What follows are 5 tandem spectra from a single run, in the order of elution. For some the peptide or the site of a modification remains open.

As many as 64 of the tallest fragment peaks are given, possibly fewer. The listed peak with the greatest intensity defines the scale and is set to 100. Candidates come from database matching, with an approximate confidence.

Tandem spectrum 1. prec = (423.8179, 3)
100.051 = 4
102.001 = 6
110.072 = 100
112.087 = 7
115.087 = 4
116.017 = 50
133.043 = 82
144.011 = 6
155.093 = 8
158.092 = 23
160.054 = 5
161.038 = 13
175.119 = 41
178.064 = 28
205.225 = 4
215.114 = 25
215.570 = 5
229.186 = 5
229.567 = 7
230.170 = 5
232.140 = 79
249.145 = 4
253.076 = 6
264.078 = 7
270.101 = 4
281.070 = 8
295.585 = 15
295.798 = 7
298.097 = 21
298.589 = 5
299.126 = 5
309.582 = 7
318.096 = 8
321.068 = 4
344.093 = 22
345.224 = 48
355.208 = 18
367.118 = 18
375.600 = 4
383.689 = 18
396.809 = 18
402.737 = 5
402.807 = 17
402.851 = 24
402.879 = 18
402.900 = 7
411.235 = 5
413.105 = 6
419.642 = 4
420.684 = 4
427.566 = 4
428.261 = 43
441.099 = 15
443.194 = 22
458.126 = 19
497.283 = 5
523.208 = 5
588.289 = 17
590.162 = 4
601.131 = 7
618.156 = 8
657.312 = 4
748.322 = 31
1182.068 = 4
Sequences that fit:
- C[Carbamidomethyl]C[Carbamidomethyl]HC[Carbamidomethyl]C[Carbamidomethyl]M[Oxidation]LGR (99%)
Cleavages seen: 6 of 8
What each peak is:
100.051 = 4 "unknown"
102.001 = 6 "unknown"
110.072 = 100 "imm H"
112.087 = 7 "imm R-NH3"
115.087 = 4 "unknown"
116.017 = 50 "unknown"
133.043 = 82 "a1"
144.011 = 6 "unknown"
155.093 = 8 "unknown"
158.092 = 23 "y1-NH3"
160.054 = 5 "unknown"
161.038 = 13 "unknown"
175.119 = 41 "y1"
178.064 = 28 "unknown"
205.225 = 4 "unknown"
215.114 = 25 "y2-NH3"
215.570 = 5 "unknown"
229.186 = 5 "unknown"
229.567 = 7 "b3^2"
230.170 = 5 "unknown"
232.140 = 79 "y2"
249.145 = 4 "unknown"
253.076 = 6 "unknown"
264.078 = 7 "unknown"
270.101 = 4 "internal C[Carbamidomethyl]H-CO"
281.070 = 8 "unknown"
295.585 = 15 "unknown"
295.798 = 7 "unknown"
298.097 = 21 "internal C[Carbamidomethyl]H"
298.589 = 5 "unknown"
299.126 = 5 "unknown"
309.582 = 7 "b4^2"
318.096 = 8 "unknown"
321.068 = 4 "b2"
344.093 = 22 "unknown"
345.224 = 48 "y3"
355.208 = 18 "unknown"
367.118 = 18 "unknown"
375.600 = 4 "unknown"
383.689 = 18 "unknown"
396.809 = 18 "unknown"
402.737 = 5 "unknown"
402.807 = 17 "unknown"
402.851 = 24 "unknown"
402.879 = 18 "unknown"
402.900 = 7 "unknown"
411.235 = 5 "unknown"
413.105 = 6 "unknown"
419.642 = 4 "unknown"
420.684 = 4 "unknown"
427.566 = 4 "unknown"
428.261 = 43 "y4-CH4SO"
441.099 = 15 "unknown"
443.194 = 22 "unknown"
458.126 = 19 "b3"
497.283 = 5 "unknown"
523.208 = 5 "unknown"
588.289 = 17 "y5-CH4SO"
590.162 = 4 "a4"
601.131 = 7 "unknown"
618.156 = 8 "b4"
657.312 = 4 "unknown"
748.322 = 31 "y6-CH4SO"
1182.068 = 4 "unknown"

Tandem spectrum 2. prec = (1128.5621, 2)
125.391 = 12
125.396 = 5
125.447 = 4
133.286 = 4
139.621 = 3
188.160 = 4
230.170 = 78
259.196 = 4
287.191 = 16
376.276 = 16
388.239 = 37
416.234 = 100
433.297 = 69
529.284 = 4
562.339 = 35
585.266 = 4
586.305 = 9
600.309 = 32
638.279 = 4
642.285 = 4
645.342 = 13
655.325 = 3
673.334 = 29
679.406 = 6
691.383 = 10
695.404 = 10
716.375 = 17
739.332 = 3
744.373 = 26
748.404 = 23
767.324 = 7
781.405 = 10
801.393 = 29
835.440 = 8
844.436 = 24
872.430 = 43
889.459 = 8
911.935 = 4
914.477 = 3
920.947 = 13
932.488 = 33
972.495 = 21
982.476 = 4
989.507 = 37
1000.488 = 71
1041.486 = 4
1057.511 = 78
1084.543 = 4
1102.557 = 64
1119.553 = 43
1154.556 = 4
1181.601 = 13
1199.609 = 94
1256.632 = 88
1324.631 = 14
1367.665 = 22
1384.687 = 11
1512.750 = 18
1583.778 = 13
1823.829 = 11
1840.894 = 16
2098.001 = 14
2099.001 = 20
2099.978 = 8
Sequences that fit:
- [TMT6plex]-GEP[Oxidation]GSAGAQGPP[Oxidation]GPSGEEGK[TMT6plex] (90%)
Cleavages seen: 19 of 19
What each peak is:
125.391 = 12 "unknown"
125.396 = 5 "unknown"
125.447 = 4 "unknown"
133.286 = 4 "unknown"
139.621 = 3 "unknown"
188.160 = 4 "unknown"
230.170 = 78 "whole tag"
259.196 = 4 "a1"
287.191 = 16 "b1"
376.276 = 16 "y1"
388.239 = 37 "a2"
416.234 = 100 "b2"
433.297 = 69 "y2"
529.284 = 4 "b3"
562.339 = 35 "y3"
585.266 = 4 "unknown"
586.305 = 9 "b4"
600.309 = 32 "y10^2"
638.279 = 4 "unknown"
642.285 = 4 "unknown"
645.342 = 13 "a5"
655.325 = 3 "b5-H2O"
673.334 = 29 "b5"
679.406 = 6 "unknown"
691.383 = 10 "y4"
695.404 = 10 "unknown"
716.375 = 17 "a6"
739.332 = 3 "unknown"
744.373 = 26 "b6"
748.404 = 23 "y5"
767.324 = 7 "unknown"
781.405 = 10 "unknown"
801.393 = 29 "b7"
835.440 = 8 "y6"
844.436 = 24 "a8"
872.430 = 43 "b8"
889.459 = 8 "unknown"
911.935 = 4 "y18-H2O^2"
914.477 = 3 "y7-H2O"
920.947 = 13 "y18^2"
932.488 = 33 "y7"
972.495 = 21 "a9"
982.476 = 4 "b9-H2O"
989.507 = 37 "y8"
1000.488 = 71 "b9"
1041.486 = 4 "unknown"
1057.511 = 78 "b10"
1084.543 = 4 "y9-H2O"
1102.557 = 64 "y9"
1119.553 = 43 "p-H2O^2"
1154.556 = 4 "b11"
1181.601 = 13 "y10-H2O"
1199.609 = 94 "y10"
1256.632 = 88 "y11"
1324.631 = 14 "b13"
1367.665 = 22 "y12-NH3"
1384.687 = 11 "y12"
1512.750 = 18 "y14"
1583.778 = 13 "y15"
1823.829 = 11 "b18"
1840.894 = 16 "y18"
2098.001 = 14 "unknown"
2099.001 = 20 "unknown"
2099.978 = 8 "unknown"

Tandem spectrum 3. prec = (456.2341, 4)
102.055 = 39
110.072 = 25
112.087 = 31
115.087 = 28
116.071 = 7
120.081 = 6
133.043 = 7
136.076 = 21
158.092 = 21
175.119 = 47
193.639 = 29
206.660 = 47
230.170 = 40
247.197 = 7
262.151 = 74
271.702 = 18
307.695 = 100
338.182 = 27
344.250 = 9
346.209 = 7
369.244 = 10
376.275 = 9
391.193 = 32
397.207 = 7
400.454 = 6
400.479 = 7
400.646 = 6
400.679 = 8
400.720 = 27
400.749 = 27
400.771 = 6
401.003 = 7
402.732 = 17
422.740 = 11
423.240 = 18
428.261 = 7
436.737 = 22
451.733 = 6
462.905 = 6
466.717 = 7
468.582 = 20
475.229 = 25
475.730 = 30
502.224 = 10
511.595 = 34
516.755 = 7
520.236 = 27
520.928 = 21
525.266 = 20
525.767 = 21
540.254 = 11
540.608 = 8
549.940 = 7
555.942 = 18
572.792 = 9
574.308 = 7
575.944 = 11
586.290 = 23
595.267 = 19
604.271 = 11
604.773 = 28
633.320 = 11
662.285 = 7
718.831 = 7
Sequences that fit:
- [TMT6plex]-RIDEEC[Carbamidomethyl]RLEESR at M+1 (99%)
Cleavages seen: 9 of 11
What each peak is:
102.055 = 39 "imm E"
110.072 = 25 "unknown"
112.087 = 31 "imm R-NH3"
115.087 = 28 "unknown"
116.071 = 7 "unknown"
120.081 = 6 "unknown"
133.043 = 7 "imm C(cam)"
136.076 = 21 "unknown"
158.092 = 21 "y1-NH3"
175.119 = 47 "y1"
193.639 = 29 "b1^2"
206.660 = 47 "unknown"
230.170 = 40 "whole tag"
247.197 = 7 "unknown"
262.151 = 74 "y2"
271.702 = 18 "unknown"
307.695 = 100 "b3^2"
338.182 = 27 "unknown"
344.250 = 9 "unknown"
346.209 = 7 "unknown"
369.244 = 10 "unknown"
376.275 = 9 "unknown"
391.193 = 32 "y3"
397.207 = 7 "unknown"
400.454 = 6 "unknown"
400.479 = 7 "unknown"
400.646 = 6 "unknown"
400.679 = 8 "unknown"
400.720 = 27 "unknown"
400.749 = 27 "unknown"
400.771 = 6 "unknown"
401.003 = 7 "unknown"
402.732 = 17 "unknown"
422.740 = 11 "unknown"
423.240 = 18 "unknown"
428.261 = 7 "unknown"
436.737 = 22 "b5^2"
451.733 = 6 "unknown"
462.905 = 6 "unknown"
466.717 = 7 "y7-NH3^2"
468.582 = 20 "unknown"
475.229 = 25 "y7^2"
475.730 = 30 "y7^2+i"
502.224 = 10 "y4-H2O"
511.595 = 34 "unknown"
516.755 = 7 "b6^2"
520.236 = 27 "y4"
520.928 = 21 "unknown"
525.266 = 20 "unknown"
525.767 = 21 "unknown"
540.254 = 11 "unknown"
540.608 = 8 "unknown"
549.940 = 7 "unknown"
555.942 = 18 "unknown"
572.792 = 9 "unknown"
574.308 = 7 "unknown"
575.944 = 11 "unknown"
586.290 = 23 "b7-NH3^2"
595.267 = 19 "y9-H2O^2"
604.271 = 11 "y9^2"
604.773 = 28 "y9^2+i"
633.320 = 11 "y5"
662.285 = 7 "unknown"
718.831 = 7 "unknown"

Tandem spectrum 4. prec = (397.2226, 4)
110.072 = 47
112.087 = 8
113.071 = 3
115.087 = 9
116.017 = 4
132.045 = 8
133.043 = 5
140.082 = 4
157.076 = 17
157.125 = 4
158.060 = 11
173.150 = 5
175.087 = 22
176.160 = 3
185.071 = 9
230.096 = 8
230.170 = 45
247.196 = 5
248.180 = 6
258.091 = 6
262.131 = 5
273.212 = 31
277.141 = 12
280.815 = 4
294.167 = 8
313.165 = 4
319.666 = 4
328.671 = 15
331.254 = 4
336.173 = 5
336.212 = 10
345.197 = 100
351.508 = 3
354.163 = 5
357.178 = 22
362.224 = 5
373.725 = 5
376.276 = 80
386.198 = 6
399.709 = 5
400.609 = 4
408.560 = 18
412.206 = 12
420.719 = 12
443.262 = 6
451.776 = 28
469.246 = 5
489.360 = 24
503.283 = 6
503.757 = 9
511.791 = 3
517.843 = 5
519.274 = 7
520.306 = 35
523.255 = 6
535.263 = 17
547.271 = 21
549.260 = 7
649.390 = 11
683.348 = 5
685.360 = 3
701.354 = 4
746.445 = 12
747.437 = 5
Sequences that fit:
- [TMT6plex]-DW[Oxidation]HRPC[Carbamidomethyl]LK[TMT6plex] (90%)
Cleavages seen: 7 of 7
What each peak is:
110.072 = 47 "imm H"
112.087 = 8 "imm R-NH3"
113.071 = 3 "unknown"
115.087 = 9 "unknown"
116.017 = 4 "unknown"
132.045 = 8 "unknown"
133.043 = 5 "imm C(cam)"
140.082 = 4 "unknown"
157.076 = 17 "unknown"
157.125 = 4 "unknown"
158.060 = 11 "unknown"
173.150 = 5 "unknown"
175.087 = 22 "unknown"
176.160 = 3 "unknown"
185.071 = 9 "unknown"
230.096 = 8 "internal PC[Carbamidomethyl]-CO"
230.170 = 45 "whole tag"
247.196 = 5 "unknown"
248.180 = 6 "unknown"
258.091 = 6 "internal PC[Carbamidomethyl]"
262.131 = 5 "unknown"
273.212 = 31 "unknown"
277.141 = 12 "unknown"
280.815 = 4 "b4^3"
294.167 = 8 "internal HR"
313.165 = 4 "b5^3"
319.666 = 4 "unknown"
328.671 = 15 "unknown"
331.254 = 4 "unknown"
336.173 = 5 "unknown"
336.212 = 10 "unknown"
345.197 = 100 "b1"
351.508 = 3 "unknown"
354.163 = 5 "unknown"
357.178 = 22 "unknown"
362.224 = 5 "unknown"
373.725 = 5 "y4^2"
376.276 = 80 "y1"
386.198 = 6 "unknown"
399.709 = 5 "unknown"
400.609 = 4 "unknown"
408.560 = 18 "unknown"
412.206 = 12 "b4-NH3^2"
420.719 = 12 "b4^2"
443.262 = 6 "y5-NH3^2"
451.776 = 28 "y5^2"
469.246 = 5 "b5^2"
489.360 = 24 "y2"
503.283 = 6 "unknown"
503.757 = 9 "unknown"
511.791 = 3 "y6-NH3^2"
517.843 = 5 "unknown"
519.274 = 7 "a2"
520.306 = 35 "y6^2"
523.255 = 6 "unknown"
535.263 = 17 "unknown"
547.271 = 21 "b2"
549.260 = 7 "b6^2"
649.390 = 11 "y3"
683.348 = 5 "unknown"
685.360 = 3 "unknown"
701.354 = 4 "unknown"
746.445 = 12 "y4"
747.437 = 5 "unknown"

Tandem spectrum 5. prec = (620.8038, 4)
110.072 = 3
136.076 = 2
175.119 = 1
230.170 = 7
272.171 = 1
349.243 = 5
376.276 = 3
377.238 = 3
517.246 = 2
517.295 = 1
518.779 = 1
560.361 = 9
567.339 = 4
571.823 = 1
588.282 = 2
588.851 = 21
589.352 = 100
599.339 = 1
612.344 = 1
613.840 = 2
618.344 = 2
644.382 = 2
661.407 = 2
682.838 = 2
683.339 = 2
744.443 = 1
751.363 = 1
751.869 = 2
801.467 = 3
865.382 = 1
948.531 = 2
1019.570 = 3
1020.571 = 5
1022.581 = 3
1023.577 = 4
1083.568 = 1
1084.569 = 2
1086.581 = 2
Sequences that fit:
- [TMT6plex]-DGN[Deamidated]AYNIHVDDDREC[Carbamidomethyl]VK[TMT6plex] at M+1 (55%)
- anything else (45%)
What each peak is:
110.072 = 3 "imm H"
136.076 = 2 "imm Y"
175.119 = 1 "unknown"
230.170 = 7 "whole tag"
272.171 = 1 "unknown"
349.243 = 5 "unknown"
376.276 = 3 "y1"
377.238 = 3 "unknown"
517.246 = 2 "b3"
517.295 = 1 "unknown"
518.779 = 1 "unknown"
560.361 = 9 "unknown"
567.339 = 4 "unknown"
571.823 = 1 "unknown"
588.282 = 2 "b4"
588.851 = 21 "unknown"
589.352 = 100 "unknown"
599.339 = 1 "unknown"
612.344 = 1 "unknown"
613.840 = 2 "unknown"
618.344 = 2 "y3-NH3"
644.382 = 2 "unknown"
661.407 = 2 "unknown"
682.838 = 2 "y9^2"
683.339 = 2 "y9^2+i"
744.443 = 1 "unknown"
751.363 = 1 "y10^2"
751.869 = 2 "y10^2+i"
801.467 = 3 "unknown"
865.382 = 1 "b6"
948.531 = 2 "unknown"
1019.570 = 3 "unknown"
1020.571 = 5 "unknown"
1022.581 = 3 "unknown"
1023.577 = 4 "unknown"
1083.568 = 1 "unknown"
1084.569 = 2 "unknown"
1086.581 = 2 "unknown"

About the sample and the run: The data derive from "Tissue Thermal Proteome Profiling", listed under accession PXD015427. Sampled organism(s): Rattus norvegicus. Heated tissue or blood lysates processed with modified SP3, trypsin digestion, TMT10 labelling; shotgun LC-MS/MS on Q Exactive and Orbitrap Fusion Lumos. Digestion protease: trypsin. The spectra were recorded with HCD fragmentation.